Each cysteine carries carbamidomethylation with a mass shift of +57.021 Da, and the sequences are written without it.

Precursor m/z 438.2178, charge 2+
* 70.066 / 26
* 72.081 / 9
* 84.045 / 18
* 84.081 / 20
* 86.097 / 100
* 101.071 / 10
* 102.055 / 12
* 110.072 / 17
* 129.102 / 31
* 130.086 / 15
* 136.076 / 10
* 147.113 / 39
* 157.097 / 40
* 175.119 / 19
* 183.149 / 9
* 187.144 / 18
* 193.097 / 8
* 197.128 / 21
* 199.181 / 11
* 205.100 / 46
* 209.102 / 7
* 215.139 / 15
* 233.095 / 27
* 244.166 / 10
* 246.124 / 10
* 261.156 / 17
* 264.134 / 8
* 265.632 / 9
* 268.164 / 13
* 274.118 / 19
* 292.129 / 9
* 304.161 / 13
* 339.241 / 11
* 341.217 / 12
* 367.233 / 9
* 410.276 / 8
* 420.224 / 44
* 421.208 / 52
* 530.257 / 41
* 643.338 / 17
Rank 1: TMLPEER
Estimated confidence: probable, 90%
Chemical formula: C36H62N10O13S; Theoretical neutral mass: 874.4219 Da; Precursor mass error: -0.9 ppm; Explained intensity: 39%; Cleavages seen: 4 of 6; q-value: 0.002; Residues the ladder does not order: T1-M2, P4-E5
Peaks accounted for: 70.066 is P immonium, 84.045 is E-H2O immonium, 86.097 is L/I immonium, 102.055 is E immonium, 175.119 is y1, 205.100 is a2, 233.095 is b2, 265.632 is y4^2, 304.161 is y2, 530.257 is y4, 643.338 is y5

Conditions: Organism of origin: Drosophila melanogaster. Recorded for this sample: material: flight muscle. The protease here was trypsin. The instrument in this experiment was Q Exactive HF; ions were fragmented by HCD.